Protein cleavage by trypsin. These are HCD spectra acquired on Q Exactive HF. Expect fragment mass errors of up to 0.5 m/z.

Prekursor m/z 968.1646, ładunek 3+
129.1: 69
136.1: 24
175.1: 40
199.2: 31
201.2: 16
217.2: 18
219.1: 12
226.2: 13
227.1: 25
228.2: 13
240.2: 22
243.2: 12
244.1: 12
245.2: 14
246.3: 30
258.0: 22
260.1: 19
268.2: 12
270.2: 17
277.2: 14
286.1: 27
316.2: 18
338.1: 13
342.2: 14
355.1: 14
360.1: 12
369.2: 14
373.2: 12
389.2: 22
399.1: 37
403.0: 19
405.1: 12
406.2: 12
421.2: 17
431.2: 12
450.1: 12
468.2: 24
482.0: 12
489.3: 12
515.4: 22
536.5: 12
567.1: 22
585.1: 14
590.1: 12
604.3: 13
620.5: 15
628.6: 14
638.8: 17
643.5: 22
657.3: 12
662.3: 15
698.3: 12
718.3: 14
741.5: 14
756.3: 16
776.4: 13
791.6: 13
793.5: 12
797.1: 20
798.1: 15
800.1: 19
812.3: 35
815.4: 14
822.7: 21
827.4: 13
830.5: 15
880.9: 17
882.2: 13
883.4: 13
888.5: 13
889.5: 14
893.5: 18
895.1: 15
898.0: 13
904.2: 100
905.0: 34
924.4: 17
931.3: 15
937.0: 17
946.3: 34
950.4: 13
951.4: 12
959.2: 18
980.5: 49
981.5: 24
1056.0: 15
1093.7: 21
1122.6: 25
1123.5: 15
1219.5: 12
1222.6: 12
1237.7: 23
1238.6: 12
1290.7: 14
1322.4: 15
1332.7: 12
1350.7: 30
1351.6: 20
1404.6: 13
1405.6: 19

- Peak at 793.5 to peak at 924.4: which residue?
  Observed difference: 130.9. Matching residue: methionine (M). Residue mass: 131.0.

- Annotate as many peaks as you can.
  175.1 [y1 +R], 201.2 [y3(2+) +LI], 515.4 [y4 +N], 643.5 [y5 +Q], 893.5 [y7 +HL], 980.5 [y8 +S], 1093.7 [y9 +L], 797.1 [y13(2+)], 898.0 [y15(2+) +SD], 1322.4 [y22(2+)], 260.1 [b2 +MK], 389.2 [b3 +E], 793.5 [b6 +QYL], 924.4 [b7 +M], 270.2 [y2-H2O], 1332.7 [y11-NH3], 243.2 [b2-NH3], 662.3 [b5-H2O], 136.1 [immonium Y], 981.5 [y8+i]

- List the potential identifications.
  MKEQYLMAISDKDQQLSHLQNLIR (prob. 0.99)

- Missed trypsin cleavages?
  2 missed: after K2 and K12.

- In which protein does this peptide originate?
  Golgin subfamily B member 1 (GOLGB1, Q14789), residues 2966 to 2989.